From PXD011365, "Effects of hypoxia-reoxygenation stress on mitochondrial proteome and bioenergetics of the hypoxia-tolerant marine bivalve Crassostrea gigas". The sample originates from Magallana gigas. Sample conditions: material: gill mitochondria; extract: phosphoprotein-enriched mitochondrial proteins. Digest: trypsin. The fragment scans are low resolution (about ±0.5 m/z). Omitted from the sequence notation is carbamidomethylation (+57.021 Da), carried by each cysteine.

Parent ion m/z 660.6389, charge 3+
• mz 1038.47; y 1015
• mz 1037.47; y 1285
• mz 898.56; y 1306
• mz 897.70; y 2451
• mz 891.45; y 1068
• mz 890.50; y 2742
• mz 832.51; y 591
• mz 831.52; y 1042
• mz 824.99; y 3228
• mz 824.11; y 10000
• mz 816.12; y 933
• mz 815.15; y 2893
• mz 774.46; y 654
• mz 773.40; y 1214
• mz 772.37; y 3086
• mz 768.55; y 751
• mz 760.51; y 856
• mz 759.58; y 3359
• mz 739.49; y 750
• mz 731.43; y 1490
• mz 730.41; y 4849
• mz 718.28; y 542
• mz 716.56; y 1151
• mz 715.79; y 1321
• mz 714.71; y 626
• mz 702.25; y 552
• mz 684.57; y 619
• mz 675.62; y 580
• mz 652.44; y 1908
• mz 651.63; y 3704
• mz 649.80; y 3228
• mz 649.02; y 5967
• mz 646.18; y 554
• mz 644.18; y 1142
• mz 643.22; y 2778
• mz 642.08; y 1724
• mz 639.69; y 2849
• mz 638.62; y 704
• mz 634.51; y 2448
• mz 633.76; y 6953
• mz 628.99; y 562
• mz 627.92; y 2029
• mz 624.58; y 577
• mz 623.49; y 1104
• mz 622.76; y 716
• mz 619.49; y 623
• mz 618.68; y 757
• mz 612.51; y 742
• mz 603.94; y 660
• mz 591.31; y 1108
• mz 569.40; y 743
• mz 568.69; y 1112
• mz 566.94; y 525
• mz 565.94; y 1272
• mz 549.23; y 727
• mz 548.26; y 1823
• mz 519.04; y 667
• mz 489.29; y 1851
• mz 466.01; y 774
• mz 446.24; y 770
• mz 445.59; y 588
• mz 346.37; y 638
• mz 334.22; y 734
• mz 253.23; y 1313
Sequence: WM[+15.9949]ESNADAEVEDLKAQK
Confidence: 99%
Molecular formula: C83H130N22O32S
Theoretical neutral mass: 1978.8942 Da
Error: +0.3 ppm
Cleavages seen: 10 of 16
Ions assigned: {"334.22": "b2", "346.37": "y3", "466.01": "y8++", "565.94": "y10++", "569.40": "y5-H2O", "623.49": "y11++", "639.69": "b11++", "646.18": "b5-H2O", "702.25": "y6", "715.79": "y13++", "718.28": "b6-NH3", "759.58": "y14++", "824.11": "y15++", "831.52": "y7", "832.51": "y7 M+1", "897.70": "y16++"}